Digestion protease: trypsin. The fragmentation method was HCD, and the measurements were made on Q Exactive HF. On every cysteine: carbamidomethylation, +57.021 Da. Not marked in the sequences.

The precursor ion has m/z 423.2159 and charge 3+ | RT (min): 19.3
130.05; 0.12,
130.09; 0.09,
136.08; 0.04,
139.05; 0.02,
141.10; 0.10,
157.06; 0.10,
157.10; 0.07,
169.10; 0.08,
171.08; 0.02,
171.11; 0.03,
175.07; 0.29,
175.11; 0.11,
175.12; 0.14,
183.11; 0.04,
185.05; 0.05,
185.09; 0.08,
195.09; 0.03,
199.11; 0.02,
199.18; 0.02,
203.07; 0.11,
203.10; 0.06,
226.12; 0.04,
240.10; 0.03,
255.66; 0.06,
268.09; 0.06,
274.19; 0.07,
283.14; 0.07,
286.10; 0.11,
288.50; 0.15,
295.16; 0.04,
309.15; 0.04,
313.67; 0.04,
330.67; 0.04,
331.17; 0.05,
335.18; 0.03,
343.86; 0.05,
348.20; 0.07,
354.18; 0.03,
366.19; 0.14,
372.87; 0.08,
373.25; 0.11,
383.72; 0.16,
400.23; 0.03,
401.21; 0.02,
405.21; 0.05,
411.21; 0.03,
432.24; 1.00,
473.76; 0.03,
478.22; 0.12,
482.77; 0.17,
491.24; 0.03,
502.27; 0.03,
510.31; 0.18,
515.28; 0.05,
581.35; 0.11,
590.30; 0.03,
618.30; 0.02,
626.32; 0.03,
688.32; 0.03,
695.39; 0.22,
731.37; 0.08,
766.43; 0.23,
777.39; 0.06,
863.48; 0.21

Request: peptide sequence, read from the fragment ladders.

The precursor ion (m/z 423.2159, charge 3+) has a neutral mass of 1266.626 Da.

Stepping through the y ions from the C-terminus, beginning from water plus a proton (19.018):
y1 175.12: +156.10 = R
y2 274.19: +99.07 = V
y3 373.25: +99.06 = V
y4 510.31: +137.06 = H
y5 581.35: +71.04 = A
y6 695.39: +114.04 = N
y7 766.43: +71.04 = A
y8 863.48: +97.05 = P
Going from the last y ion to the whole peptide (MH+): 404.15 = a gap that this step does not resolve

That gives [404.15]PANAHVVR; these steps do not settle the rest.

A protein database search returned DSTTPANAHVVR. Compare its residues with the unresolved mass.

The gap of 404.15 is DSTT, calculated 404.154.
Peptide mass: 1266.632 Da (calculated).

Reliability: 99%
Peak assignments:
m/z 141.10: internal-PA-CO
m/z 169.10: internal-PA
m/z 171.11: internal-TP-CO
m/z 175.07: a2
m/z 175.11: internal-TT-CO
m/z 175.12: y1
m/z 185.05: b2-H2O
m/z 185.09: internal-TT-H2O
m/z 199.11: internal-TP
m/z 203.07: b2
m/z 203.10: internal-TT
m/z 255.66: y4²⁺
m/z 274.19: y2
m/z 283.14: internal-PAN
m/z 286.10: b3-H2O
m/z 348.20: y6²⁺
m/z 354.18: internal-PANA
m/z 373.25: y3
m/z 383.72: y7²⁺
m/z 432.24: y8²⁺
m/z 473.76: y9-H2O²⁺
m/z 482.77: y9²⁺
m/z 491.24: internal-PANAH
m/z 510.31: y4
m/z 581.35: y5
m/z 590.30: internal-PANAHV
m/z 695.39: y6
m/z 766.43: y7
m/z 863.48: y8